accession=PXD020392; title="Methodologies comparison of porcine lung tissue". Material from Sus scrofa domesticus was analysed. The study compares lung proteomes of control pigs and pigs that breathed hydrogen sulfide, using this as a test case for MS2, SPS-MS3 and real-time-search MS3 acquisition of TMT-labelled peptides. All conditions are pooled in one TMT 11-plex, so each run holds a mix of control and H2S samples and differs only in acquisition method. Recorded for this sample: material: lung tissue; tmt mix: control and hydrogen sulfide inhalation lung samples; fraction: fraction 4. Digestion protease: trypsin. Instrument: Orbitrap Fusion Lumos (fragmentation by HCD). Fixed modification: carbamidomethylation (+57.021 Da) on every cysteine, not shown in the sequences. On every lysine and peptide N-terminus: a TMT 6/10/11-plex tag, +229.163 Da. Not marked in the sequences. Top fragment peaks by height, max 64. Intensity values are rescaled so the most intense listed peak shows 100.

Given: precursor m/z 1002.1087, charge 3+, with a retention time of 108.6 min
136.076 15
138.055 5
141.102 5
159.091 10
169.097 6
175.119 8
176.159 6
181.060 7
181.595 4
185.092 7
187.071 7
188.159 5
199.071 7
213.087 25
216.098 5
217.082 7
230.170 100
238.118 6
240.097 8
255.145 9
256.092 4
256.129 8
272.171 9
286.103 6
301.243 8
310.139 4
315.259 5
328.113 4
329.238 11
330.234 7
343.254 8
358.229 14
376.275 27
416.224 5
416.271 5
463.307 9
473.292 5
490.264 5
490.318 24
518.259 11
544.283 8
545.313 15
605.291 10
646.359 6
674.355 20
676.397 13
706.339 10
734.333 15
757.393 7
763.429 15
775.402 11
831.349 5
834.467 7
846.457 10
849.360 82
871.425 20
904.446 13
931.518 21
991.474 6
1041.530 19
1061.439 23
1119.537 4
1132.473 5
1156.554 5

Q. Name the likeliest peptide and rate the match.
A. QCSEDPDAGESSEYDSSPASWNK
Match confidence: 0.99
Alternatives: none close

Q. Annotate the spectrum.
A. immonium Y at 136.076; internal PA-28 at 141.102; immonium W at 159.091; internal PA at 169.097; internal SP at 185.092; internal DA at 187.071; internal SE-18 at 199.071; internal DP at 213.087; internal SE at 217.082; whole tag at 230.170; internal SPA-18 at 238.118; internal SPA at 256.129; internal DPD at 328.113; a1 at 330.234; b1 at 358.229; y1 at 376.275; y2-17 at 473.292; a2 at 490.264; y2 at 490.318; b2 at 518.259; b3 at 605.291; y3 at 676.397; a4 at 706.339; b4 at 734.333; y4 at 763.429; b5-18 at 831.349; y5 at 834.467; b5 at 849.360; y6 at 931.518; b7 at 1061.439; b8 at 1132.473

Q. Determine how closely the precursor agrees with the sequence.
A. The calculated m/z equals 1002.1100; accordingly, the error equals -1.3 ppm.

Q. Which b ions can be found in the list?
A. b1, b2, b3, b4, b5, b7 and b8.

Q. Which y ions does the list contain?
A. y1, y2, y3, y4, y5 and y6.

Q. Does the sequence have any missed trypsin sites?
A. It has none.